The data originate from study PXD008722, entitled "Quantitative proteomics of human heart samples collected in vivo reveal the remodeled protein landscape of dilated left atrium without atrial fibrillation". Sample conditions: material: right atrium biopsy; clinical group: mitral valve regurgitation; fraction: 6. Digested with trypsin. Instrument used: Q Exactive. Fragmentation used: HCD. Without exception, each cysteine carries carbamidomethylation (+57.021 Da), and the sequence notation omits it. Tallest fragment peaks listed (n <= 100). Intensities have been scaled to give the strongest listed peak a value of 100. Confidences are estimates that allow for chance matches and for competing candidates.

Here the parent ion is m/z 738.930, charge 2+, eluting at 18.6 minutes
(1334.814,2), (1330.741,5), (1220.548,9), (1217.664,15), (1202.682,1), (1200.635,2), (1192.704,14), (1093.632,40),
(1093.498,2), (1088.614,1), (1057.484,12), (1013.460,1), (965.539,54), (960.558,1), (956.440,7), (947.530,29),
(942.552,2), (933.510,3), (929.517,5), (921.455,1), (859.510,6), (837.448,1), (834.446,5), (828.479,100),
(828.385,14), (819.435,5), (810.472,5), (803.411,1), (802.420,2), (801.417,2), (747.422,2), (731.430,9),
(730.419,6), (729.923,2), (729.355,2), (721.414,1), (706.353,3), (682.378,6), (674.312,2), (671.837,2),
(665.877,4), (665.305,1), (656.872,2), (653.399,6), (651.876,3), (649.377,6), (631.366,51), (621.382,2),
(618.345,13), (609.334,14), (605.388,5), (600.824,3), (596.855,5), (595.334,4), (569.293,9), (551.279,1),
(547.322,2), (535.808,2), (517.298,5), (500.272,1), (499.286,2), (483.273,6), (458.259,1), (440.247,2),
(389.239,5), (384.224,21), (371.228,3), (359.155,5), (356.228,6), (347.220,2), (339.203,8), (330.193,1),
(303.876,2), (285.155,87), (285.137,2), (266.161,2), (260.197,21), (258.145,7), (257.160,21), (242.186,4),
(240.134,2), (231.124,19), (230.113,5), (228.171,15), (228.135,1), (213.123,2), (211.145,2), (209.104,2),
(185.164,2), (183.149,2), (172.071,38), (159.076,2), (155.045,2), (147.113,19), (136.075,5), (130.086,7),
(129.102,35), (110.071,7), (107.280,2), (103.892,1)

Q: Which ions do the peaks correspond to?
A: 110.071: imm(H) | 129.102: y1-H2O | 130.086: y1-NH3 | 147.113: y1 | 155.045: b2-NH3 | 172.071: b2 | 183.149: internal PL-CO | 211.145: internal PL | 228.135: internal NI | 228.171: internal VK | 230.113: internal TQ | 242.186: y2-H2O | 257.160: a3 | 260.197: y2 | 266.161: internal KH | 285.155: b3 | 356.228: a4 | 359.155: internal TQE | 371.228: y3-H2O | 384.224: b4 | 389.239: y3 | 440.247: internal PLTQ | 483.273: y8 2+ | 499.286: y4-H2O | 500.272: y4-NH3 | 517.298: y4 | 535.808: b10-H2O 2+ | 547.322: y9 2+ | 569.293: internal PLTQE | 596.855: y10 2+ | 600.824: b11-NH3 2+ | 609.334: b11 2+ | 618.345: y5 | 621.382: a6 | 631.366: b6-H2O | 649.377: b6 | 653.399: y11 2+ | 656.872: b12-H2O 2+ | 665.877: b12 2+ | 682.378: internal PLTQEL | 729.923: precursor-H2O 2+ | 730.419: precursor-NH3 2+ | 731.430: y6 | 810.472: y7-H2O | 828.479: y7 | 859.510: b8 | 942.552: b9-H2O | 947.530: y8-H2O | 960.558: b9 | 965.539: y8 | 1088.614: b10 | 1093.632: y9 | 1192.704: y10 | 1200.635: b11-NH3 | 1217.664: b11 | 1330.741: b12

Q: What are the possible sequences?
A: GNIVKHPLTQELK - near certain, 99%

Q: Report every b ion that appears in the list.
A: b2, b3, b4, b6, b8, b9, b10, b11 and b12.

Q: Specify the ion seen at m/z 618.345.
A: The peak at m/z 618.345 is assigned to y5, which represents the last 5 residues (TQELK), charge 1+.